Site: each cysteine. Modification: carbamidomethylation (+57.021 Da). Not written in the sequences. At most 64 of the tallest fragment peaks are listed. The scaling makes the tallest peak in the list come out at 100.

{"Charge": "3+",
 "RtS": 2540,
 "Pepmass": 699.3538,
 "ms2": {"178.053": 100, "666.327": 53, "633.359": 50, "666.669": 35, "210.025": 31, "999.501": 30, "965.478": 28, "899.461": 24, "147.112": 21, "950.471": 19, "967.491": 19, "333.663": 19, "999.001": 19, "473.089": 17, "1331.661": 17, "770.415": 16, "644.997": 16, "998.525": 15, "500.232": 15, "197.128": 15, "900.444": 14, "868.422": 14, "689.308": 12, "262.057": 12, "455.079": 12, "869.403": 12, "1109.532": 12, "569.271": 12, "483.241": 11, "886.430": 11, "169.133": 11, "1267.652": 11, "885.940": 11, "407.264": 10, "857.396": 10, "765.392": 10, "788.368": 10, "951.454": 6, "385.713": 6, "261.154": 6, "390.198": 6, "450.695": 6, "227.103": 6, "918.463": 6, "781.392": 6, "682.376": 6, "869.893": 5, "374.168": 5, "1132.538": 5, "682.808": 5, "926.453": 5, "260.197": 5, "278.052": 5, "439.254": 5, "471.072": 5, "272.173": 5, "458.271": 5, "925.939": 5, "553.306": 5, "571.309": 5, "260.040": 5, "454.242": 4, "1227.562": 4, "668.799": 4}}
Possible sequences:
1. VPEARPN(deam)SM(ox)VVEHPEFLK (confidence 98%)
Formula: C93H146N24O29S
Mass error: -0.6 ppm
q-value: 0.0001
From protein: Gelsolin (GSN, P06396)
Organism: Homo sapiens
Observed mass: 2095.040 Da
Annotation: y1 at 147.112 | a2 at 169.133 | b2 at 197.128 | y2 at 260.197 | PEF internal at 374.168 | y6++ at 385.713 | y3 at 407.264 | PEAR internal at 454.242 | b9++ at 500.232 | b5 at 553.306 | y5 at 633.359 | y11++ at 666.327 | b7 at 765.392 | y6 at 770.415 | y15++ at 885.940 | y7 at 899.461 | y16-CH4SO++ at 918.463 | y16++ at 950.471 | y8 at 998.525 | y17++ at 999.001 | y17++ M+1 at 999.501 | y11 at 1331.661

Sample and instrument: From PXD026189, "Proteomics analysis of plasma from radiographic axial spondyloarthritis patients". This one is from Homo sapiens. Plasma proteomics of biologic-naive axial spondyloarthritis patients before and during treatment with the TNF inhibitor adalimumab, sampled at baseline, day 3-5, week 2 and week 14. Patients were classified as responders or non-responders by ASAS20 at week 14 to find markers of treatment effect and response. Conditions of this sample: material: depleted plasma; time: baseline; treatment: none (pre-treatment); clinical group: axial spondyloarthritis, non-responder. Protein cleavage by trypsin. Instrument used: Q Exactive HF.